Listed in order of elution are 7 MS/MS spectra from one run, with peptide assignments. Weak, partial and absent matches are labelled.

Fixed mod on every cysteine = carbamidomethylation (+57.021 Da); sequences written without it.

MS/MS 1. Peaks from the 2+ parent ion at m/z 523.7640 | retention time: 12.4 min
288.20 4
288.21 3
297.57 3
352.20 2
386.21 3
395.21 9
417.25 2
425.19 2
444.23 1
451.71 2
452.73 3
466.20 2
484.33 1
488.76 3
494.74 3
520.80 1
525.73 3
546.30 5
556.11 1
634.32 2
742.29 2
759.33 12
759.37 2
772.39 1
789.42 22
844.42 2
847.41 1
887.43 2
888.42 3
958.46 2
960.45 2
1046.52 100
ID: AADSREELR
Estimated confidence: near certain
Other candidates: none in contention
Modified residues: none; Source protein: Oligosaccharide translocase/flippase (CCNA_00467, A0A0H3C5Y2); Taxon: Caulobacter vibrioides; Measured neutral mass: 1045.513 Da
Peaks accounted for:
m/z 789.42: y6
m/z 759.33: b7
m/z 395.21: y6²⁺
m/z 546.30: y4
m/z 386.21: y6-H2O²⁺
m/z 288.21: y2
m/z 452.73: y7²⁺
m/z 742.29: b7-NH3
m/z 417.25: y3
m/z 887.43: y7-NH3
m/z 958.46: y8-NH3
m/z 772.39: y6-NH3

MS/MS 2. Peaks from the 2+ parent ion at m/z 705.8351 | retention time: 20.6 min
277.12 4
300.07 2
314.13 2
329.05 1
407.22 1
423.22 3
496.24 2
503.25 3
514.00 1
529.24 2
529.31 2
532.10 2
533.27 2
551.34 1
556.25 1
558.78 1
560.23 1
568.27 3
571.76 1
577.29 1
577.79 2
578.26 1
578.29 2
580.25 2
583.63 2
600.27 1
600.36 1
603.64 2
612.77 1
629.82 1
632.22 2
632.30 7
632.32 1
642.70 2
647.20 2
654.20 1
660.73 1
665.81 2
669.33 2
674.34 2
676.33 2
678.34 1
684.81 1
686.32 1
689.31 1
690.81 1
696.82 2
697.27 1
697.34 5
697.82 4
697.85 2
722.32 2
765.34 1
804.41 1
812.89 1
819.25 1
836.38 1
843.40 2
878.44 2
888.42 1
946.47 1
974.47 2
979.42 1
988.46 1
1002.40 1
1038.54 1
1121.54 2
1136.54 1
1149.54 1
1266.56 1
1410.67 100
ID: FEAGQRPESFDK
Estimated confidence: very likely
Other candidates: none in contention
Modified residues: none; Source protein: Putative phosphoribosylaminoimidazole-succinocarboxamide synthase 2 (purC2, Q9A3G2); Taxon: Caulobacter vibrioides; Measured neutral mass: 1409.656 Da
Peaks accounted for:
m/z 1410.67: precursor
m/z 632.30: y11²⁺
m/z 277.12: b2
m/z 496.24: y4
m/z 1121.54: a10
m/z 878.44: y7
m/z 558.78: y10-H2O²⁺
m/z 1149.54: b10

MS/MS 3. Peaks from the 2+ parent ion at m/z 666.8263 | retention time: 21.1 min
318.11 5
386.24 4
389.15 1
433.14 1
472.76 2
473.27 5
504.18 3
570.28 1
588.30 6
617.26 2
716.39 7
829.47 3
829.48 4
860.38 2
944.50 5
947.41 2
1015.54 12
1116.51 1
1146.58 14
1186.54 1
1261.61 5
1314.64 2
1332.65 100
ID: ADMADLKDSPAAK
Estimated confidence: near certain
Other candidates: none in contention
Modified residues: none; Source protein: Lysozyme inhibitor LprI-like N-terminal domain-containing protein (CCNA_03089, A0A0H3CBD6); Taxon: Caulobacter vibrioides; Measured neutral mass: 1331.638 Da
Peaks accounted for:
m/z 1332.65: precursor
m/z 1146.58: y11
m/z 1015.54: y10
m/z 716.39: y7
m/z 588.30: y6
m/z 1261.61: y12
m/z 944.50: y9
m/z 318.11: b3
m/z 473.27: y5
m/z 829.48: y8
m/z 386.24: y4
m/z 504.18: b5
m/z 617.26: b6
m/z 947.41: b9
m/z 860.38: b8
m/z 472.76: y9²⁺
m/z 570.28: y6-H2O
m/z 389.15: b4
m/z 1186.54: b12
m/z 433.14: internal-DMAD

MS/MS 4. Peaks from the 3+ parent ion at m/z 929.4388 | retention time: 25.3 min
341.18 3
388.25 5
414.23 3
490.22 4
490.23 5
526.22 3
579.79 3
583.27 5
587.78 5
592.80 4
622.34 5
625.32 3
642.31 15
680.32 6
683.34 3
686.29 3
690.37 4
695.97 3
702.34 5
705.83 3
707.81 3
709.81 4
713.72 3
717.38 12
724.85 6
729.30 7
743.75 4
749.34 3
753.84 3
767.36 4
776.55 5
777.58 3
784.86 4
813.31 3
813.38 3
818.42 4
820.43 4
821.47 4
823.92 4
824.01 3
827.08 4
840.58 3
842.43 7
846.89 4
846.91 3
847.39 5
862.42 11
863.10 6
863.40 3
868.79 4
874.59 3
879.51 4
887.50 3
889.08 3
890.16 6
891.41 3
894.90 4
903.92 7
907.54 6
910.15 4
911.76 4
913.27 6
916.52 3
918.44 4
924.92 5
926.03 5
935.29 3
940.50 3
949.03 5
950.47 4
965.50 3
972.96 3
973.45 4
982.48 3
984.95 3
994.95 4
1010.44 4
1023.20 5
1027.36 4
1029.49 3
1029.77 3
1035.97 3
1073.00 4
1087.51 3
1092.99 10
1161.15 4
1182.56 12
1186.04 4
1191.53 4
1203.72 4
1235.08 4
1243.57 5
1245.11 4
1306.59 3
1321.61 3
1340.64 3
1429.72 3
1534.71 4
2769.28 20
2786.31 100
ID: SDPDKVSLNSTNTSSASNYTNGGTIQK
Estimated confidence: very likely
Other candidates: none in contention
Modified residues: none; Source protein: TadG/vWA-family protein CpaL (cpaL, A0A0H3C404); Taxon: Caulobacter vibrioides; Measured neutral mass: 2785.295 Da
Peaks accounted for:
m/z 2786.31: precursor
m/z 642.31: b6
m/z 1182.56: y11
m/z 717.38: y7
m/z 842.43: b8
m/z 680.32: b13²⁺
m/z 388.25: y3
m/z 583.27: y11-NH3²⁺
m/z 1073.00: y21²⁺
m/z 1235.08: y24-H2O²⁺
m/z 767.36: b15²⁺
m/z 894.90: b18-NH3²⁺
m/z 1191.53: b24-NH3²⁺
m/z 863.40: y17-H2O²⁺
m/z 984.95: b19²⁺
m/z 1340.64: y13
m/z 1029.49: y20²⁺
m/z 526.22: b5-NH3
m/z 705.83: y14-NH3²⁺
m/z 813.38: y16-NH3²⁺
m/z 972.96: y19²⁺

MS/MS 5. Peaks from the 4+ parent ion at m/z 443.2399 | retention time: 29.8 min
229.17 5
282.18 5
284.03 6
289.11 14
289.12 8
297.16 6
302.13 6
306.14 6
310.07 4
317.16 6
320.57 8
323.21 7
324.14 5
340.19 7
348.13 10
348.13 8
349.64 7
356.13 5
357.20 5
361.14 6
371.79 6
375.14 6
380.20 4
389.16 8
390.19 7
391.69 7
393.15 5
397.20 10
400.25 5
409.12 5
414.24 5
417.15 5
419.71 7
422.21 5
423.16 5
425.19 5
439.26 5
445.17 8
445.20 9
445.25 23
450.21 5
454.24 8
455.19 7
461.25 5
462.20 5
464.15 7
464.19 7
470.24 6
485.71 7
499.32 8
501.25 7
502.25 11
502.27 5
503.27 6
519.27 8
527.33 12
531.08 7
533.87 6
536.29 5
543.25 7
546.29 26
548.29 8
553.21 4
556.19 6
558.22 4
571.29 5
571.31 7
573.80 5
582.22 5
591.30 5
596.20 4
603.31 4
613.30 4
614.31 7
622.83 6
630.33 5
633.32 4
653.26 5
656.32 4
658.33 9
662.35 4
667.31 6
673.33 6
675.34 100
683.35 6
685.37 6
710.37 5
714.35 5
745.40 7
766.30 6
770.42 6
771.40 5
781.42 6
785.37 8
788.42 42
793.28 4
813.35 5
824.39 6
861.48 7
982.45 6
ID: KVADLPGGPLNHHWTK
Estimated confidence: likely
Other candidates: KVADLPGGPINHHWTK - long shot
Measured neutral mass: 1768.930 Da
Peaks accounted for for the leading candidate:
m/z 527.33: b5
m/z 397.20: b4-NH3
m/z 499.32: a5
m/z 571.31: y4
m/z 573.80: y10²⁺
m/z 536.29: y9-H2O²⁺
m/z 414.24: b4
m/z 282.18: b3-NH3

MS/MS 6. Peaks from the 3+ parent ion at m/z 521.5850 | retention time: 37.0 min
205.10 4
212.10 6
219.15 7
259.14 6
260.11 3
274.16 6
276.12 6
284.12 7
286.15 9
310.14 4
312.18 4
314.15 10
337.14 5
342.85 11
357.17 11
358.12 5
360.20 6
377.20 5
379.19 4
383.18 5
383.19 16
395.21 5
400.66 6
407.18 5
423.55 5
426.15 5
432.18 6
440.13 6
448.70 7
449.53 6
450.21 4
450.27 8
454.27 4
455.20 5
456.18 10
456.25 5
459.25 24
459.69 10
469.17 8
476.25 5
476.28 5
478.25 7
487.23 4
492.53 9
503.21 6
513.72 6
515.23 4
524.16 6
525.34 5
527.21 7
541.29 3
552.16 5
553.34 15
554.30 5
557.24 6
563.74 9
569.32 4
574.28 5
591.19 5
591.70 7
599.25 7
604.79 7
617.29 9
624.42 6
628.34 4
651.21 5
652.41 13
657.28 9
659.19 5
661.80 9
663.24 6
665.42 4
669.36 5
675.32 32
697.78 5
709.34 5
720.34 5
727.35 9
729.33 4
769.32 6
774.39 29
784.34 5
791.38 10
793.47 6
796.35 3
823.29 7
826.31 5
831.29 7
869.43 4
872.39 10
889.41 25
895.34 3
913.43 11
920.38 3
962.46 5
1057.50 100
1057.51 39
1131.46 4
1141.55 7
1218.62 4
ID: AMGFVPADVTDFHR
Estimated confidence: near certain
Other candidates: none in contention
Modified residues: none; Source protein: FkbM methyltransferase family protein (CCNA_01165, A0A0H3C7G3); Taxon: Caulobacter vibrioides; Measured neutral mass: 1561.733 Da
Peaks accounted for:
m/z 1057.51: y9
m/z 675.32: y5
m/z 774.39: y6
m/z 889.41: y7
m/z 459.25: y3
m/z 383.19: internal-VPAD
m/z 872.39: y7-NH3
m/z 284.12: internal-PAD
m/z 574.28: y4
m/z 407.18: b4
m/z 312.18: y2
m/z 379.19: y6-NH3²⁺
m/z 260.11: b3

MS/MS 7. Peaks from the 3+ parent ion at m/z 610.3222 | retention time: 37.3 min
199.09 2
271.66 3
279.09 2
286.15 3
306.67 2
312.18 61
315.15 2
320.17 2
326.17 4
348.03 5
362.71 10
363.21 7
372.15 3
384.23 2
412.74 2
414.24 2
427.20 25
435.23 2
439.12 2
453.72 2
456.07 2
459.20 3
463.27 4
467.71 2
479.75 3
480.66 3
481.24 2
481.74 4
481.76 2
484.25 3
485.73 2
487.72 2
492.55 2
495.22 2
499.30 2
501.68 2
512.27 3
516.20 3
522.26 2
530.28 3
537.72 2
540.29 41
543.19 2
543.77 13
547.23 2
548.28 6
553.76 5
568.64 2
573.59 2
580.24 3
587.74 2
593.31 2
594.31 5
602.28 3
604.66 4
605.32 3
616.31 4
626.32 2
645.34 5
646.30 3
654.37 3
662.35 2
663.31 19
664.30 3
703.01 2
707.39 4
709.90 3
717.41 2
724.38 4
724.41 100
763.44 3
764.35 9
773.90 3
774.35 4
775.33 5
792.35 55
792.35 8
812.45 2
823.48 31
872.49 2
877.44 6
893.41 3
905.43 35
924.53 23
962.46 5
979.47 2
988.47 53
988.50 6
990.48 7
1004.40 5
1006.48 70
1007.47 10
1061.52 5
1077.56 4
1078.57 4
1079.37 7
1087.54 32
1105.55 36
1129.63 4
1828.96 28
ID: ERVYDELTVLAIDHR
Estimated confidence: near certain
Other candidates: none in contention
Modified residues: none; Source protein: 5-dehydro-2-deoxygluconokinase IolC (iolC, A0A0H3C6B4); Taxon: Caulobacter vibrioides; Measured neutral mass: 1827.945 Da
Peaks accounted for:
m/z 724.41: y6
m/z 1006.48: b8
m/z 312.18: y2
m/z 792.35: b6
m/z 988.47: b8-H2O
m/z 540.29: y4
m/z 1105.55: b9
m/z 905.43: b7
m/z 1087.54: b9-H2O
m/z 823.48: y7
m/z 427.20: y3
m/z 924.53: y8
m/z 663.31: b5
m/z 362.71: y6²⁺
m/z 764.35: a6
m/z 877.44: a7
m/z 548.28: b4
m/z 594.31: y5-NH3
m/z 775.33: b6-NH3
m/z 645.34: b11²⁺
m/z 774.35: b6-H2O
m/z 286.15: b2
m/z 593.31: y5-H2O

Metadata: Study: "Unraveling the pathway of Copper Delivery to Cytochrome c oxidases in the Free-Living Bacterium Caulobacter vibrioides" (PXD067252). Source species: Caulobacter vibrioides NA1000. Recorded for this sample: strain: NA1000; material: whole cells. Digestion was done with trypsin. The instrument used was timsTOF Pro.